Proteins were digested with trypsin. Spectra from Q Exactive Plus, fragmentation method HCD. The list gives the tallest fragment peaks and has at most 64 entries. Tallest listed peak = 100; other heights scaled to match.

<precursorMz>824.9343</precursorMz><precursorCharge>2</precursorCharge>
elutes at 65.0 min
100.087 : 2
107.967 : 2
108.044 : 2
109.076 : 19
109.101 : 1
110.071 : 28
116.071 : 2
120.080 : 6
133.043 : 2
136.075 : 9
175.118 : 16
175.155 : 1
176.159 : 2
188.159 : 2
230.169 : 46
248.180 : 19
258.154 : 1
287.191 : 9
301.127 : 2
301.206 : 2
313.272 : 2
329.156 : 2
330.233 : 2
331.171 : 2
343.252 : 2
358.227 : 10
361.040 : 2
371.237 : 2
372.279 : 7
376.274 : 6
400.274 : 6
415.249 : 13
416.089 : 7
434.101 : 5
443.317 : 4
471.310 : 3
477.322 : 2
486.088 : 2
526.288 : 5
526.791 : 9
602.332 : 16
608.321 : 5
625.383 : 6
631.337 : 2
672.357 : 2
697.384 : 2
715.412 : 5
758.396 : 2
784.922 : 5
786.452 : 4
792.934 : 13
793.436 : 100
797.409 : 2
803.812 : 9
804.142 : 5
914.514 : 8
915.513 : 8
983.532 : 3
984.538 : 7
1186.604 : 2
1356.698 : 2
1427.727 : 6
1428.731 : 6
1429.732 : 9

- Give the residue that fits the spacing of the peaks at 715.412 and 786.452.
  The gap comes to 71.040. The residue that fits is alanine (A), residue mass 71.037.

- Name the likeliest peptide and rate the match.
  [TMT6plex]-GISDLAQHYLM[Oxidation]R (0.99)

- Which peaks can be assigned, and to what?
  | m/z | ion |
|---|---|
| 110.071 | immonium H |
| 136.075 | immonium Y |
| 175.118 | y1 |
| 230.169 | cleaved tag |
| 258.154 | y2-CH4SO |
| 287.191 | b1 |
| 371.237 | y3-CH4SO |
| 372.279 | a2 |
| 400.274 | b2 |
| 526.288 | b8 2+ |
| 602.332 | b4 |
| 715.412 | b5 |
| 786.452 | b6 |
| 792.934 | parent-CH4SO 2+ |
| 914.514 | b7 |
| 915.513 | b7 M+1 |
| 983.532 | y8-CH4SO |